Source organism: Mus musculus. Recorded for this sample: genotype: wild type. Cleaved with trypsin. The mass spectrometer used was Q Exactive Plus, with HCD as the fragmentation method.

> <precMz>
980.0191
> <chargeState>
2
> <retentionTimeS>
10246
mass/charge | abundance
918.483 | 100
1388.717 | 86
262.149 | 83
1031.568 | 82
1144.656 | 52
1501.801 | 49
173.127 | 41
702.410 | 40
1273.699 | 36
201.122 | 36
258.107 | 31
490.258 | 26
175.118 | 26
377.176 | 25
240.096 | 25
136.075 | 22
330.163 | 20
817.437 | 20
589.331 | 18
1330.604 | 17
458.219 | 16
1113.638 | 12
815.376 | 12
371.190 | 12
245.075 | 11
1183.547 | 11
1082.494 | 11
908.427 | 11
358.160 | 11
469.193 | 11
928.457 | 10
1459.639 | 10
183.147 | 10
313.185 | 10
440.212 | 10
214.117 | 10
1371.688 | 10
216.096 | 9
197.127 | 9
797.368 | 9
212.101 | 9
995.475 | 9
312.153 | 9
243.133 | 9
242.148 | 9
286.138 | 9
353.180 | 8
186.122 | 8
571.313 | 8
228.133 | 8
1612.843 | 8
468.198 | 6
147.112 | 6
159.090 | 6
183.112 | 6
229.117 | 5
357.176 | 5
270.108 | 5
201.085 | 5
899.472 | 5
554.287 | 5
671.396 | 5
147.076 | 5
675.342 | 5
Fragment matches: y1 at 175.118; y2 at 262.149; y3 at 377.176; y4 at 490.258; y5 at 589.331; y6 at 702.410; y7 at 817.437; y8 at 918.483; y9 at 1031.568; y10 at 1144.656; y11 at 1273.699; y12 at 1388.717; y13 at 1501.801; b2 at 201.122; b3 at 330.163; b4 at 458.219; b7 at 815.376; b8 at 928.457; y12-NH3 at 1371.688; y14-NH3 at 1612.843; b2-H2O at 183.112; b3-H2O at 312.153; b4-H2O at 440.212; b7-H2O at 797.368; a2 at 173.127; internal LD at 229.117; internal EQ-H2O at 240.096; internal QL at 242.148; internal LE at 243.133; internal DE at 245.075; internal EQ at 258.107; internal LEQ-H2O at 353.180; internal QLD at 357.176; internal LDE at 358.160; internal LEQ at 371.190
Likeliest peptide: SLEQLDELITDLVIDSR
Confidence in the match: 0.99
Other contenders: none
Modifications: none; Elemental formula: C84H143N21O32; Theoretical neutral mass: 1958.0208 Da; Source protein: Apical junction component 1 homolog (Ajm1, A2AJA9); Taxon: Mus musculus; Measured neutral mass: 1958.024 Da; Order not fixed by the main ion series: S1-L2